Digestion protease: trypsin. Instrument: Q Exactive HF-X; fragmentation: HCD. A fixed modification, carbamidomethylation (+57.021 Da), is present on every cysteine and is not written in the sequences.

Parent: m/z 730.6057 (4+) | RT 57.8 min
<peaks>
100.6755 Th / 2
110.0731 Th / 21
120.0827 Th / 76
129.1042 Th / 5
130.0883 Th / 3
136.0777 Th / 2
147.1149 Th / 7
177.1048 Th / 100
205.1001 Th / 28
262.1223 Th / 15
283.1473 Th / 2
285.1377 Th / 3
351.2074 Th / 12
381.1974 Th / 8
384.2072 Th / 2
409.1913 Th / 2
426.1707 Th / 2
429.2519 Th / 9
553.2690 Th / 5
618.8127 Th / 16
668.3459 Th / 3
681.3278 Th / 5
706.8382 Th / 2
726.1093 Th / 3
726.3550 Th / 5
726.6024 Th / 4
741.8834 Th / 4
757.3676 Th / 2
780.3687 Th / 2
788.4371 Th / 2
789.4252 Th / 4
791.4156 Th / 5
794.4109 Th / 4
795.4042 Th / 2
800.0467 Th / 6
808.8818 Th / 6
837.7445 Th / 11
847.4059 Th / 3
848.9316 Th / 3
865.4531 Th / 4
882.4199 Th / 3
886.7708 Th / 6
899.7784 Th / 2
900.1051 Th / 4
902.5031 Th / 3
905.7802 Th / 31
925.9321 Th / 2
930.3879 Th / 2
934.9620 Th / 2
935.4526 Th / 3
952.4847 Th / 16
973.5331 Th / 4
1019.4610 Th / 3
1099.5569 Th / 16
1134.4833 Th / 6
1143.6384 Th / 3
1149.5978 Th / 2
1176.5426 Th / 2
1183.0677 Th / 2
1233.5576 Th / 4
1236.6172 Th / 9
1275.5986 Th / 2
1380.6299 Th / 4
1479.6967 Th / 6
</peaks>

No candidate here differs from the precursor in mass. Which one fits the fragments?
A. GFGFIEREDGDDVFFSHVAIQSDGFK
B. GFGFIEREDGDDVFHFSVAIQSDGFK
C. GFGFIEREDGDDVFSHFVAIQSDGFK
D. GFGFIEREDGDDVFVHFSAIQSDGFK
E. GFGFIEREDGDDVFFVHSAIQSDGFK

Result: D, GFGFIEREDGDDVFVHFSAIQSDGFK. Matched b and y ions by option: 17 for A, 17 for B, 17 for C, 21 for D and 18 for E.

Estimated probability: 0.99
Annotated peaks: 147.1149 = y1, 351.2074 = y3, 553.2690 = y5, 681.3278 = y6, 794.4109 = y7, 865.4531 = y8, 952.4847 = y9, 1099.5569 = y10, 1236.6172 = y11, 618.8127 = y11(2+), 668.3459 = y12(2+), 741.8834 = y13(2+), 791.4156 = y14(2+), 848.9316 = y15(2+), 934.9620 = y17(2+), 800.0467 = y21(3+), 837.7445 = y22(3+), 886.7708 = y23(3+), 905.7802 = y24(3+), 205.1001 = b2, 262.1223 = b3, 409.1913 = b4, 129.1042 = y1-H2O, 130.0883 = y1-NH3, 935.4526 = y9-NH3, 1019.4610 = b18-NH3(2+), 177.1048 = a2, 381.1974 = a4, 726.1093 = p-H2O(4+), 726.3550 = p-NH3(4+), 285.1377 = int HF, 384.2072 = int FVH, 110.0731 = imm. H, 120.0827 = imm. F, 726.6024 = p-NH3(4+) M+1